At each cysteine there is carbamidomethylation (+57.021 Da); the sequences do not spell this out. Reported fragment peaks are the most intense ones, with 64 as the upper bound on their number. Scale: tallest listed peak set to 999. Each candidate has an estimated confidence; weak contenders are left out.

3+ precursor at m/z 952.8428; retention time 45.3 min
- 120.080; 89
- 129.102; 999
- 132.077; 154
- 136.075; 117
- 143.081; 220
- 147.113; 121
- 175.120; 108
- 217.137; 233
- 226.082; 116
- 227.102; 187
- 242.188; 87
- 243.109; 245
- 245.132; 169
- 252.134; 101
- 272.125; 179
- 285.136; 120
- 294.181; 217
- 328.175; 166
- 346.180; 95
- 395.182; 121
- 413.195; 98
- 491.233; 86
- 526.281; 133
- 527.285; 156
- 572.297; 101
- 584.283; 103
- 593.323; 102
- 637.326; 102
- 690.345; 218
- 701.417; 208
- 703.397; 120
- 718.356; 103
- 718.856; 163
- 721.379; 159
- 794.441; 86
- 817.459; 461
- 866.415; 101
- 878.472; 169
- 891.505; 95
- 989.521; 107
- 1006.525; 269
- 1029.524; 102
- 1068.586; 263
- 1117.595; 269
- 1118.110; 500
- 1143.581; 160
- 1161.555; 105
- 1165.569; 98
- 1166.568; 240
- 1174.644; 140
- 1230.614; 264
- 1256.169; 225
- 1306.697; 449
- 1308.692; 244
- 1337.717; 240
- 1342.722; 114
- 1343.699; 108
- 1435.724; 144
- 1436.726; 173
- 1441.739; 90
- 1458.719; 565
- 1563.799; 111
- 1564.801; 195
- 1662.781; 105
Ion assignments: none
Proposed sequence: unidentified
Precursor neutral mass: 2855.507 Da

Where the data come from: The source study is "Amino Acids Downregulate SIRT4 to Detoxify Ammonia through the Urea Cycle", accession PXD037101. The sample was obtained from Mus musculus. Conditions of this sample: material: liver; extract: carbamyl-lysine peptide immunoenrichment. Peptides were produced with trypsin as the protease. Spectra were recorded on Orbitrap Fusion Lumos using HCD fragmentation.